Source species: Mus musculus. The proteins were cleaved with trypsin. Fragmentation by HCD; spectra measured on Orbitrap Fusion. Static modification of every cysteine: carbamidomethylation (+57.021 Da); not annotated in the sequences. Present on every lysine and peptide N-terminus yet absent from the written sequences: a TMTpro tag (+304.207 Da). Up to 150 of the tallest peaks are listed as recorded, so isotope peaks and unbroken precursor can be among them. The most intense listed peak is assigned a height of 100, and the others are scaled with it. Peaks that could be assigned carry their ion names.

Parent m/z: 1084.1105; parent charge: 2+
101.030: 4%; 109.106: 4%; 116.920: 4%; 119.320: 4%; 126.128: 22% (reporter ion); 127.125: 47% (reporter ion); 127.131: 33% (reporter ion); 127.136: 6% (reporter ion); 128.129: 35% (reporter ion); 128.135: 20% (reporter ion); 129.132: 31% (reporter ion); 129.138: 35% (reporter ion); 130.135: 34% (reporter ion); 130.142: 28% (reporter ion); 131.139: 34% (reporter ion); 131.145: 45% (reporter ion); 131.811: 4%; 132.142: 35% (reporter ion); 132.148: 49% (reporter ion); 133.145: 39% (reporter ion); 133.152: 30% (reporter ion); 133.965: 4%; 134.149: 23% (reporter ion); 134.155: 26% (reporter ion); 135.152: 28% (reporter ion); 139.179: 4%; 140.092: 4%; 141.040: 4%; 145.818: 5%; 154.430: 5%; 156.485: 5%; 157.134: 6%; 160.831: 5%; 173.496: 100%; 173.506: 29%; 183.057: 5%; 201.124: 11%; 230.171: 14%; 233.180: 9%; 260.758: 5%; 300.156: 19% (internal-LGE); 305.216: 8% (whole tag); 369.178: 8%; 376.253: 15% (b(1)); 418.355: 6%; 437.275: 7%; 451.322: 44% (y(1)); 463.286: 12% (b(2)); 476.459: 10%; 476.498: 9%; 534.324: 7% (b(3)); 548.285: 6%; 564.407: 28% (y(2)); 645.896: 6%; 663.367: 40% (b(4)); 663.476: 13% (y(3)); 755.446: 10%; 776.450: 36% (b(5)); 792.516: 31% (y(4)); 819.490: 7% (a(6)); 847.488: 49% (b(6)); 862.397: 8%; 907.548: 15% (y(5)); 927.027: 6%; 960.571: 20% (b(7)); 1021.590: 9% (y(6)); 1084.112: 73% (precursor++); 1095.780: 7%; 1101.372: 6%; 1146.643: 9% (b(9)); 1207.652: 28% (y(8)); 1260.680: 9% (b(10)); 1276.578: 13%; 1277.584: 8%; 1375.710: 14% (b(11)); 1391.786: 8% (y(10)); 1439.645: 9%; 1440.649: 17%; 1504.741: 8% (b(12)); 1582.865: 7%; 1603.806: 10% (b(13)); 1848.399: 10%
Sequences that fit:
- ASAELALGENN[Deamidated]EVLK, 99%
Mods: deamidation on N11 | Chemical formula: C82[13C]14H161N19[15N]4O32 | Calculated monoisotopic mass: 2166.2029 Da | Mass error: +1.6 ppm | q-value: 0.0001 | Protein match: Aspartate aminotransferase, mitochondrial (Got2, P05202) | Taxon: Mus musculus | Measured neutral mass: 2166.206 Da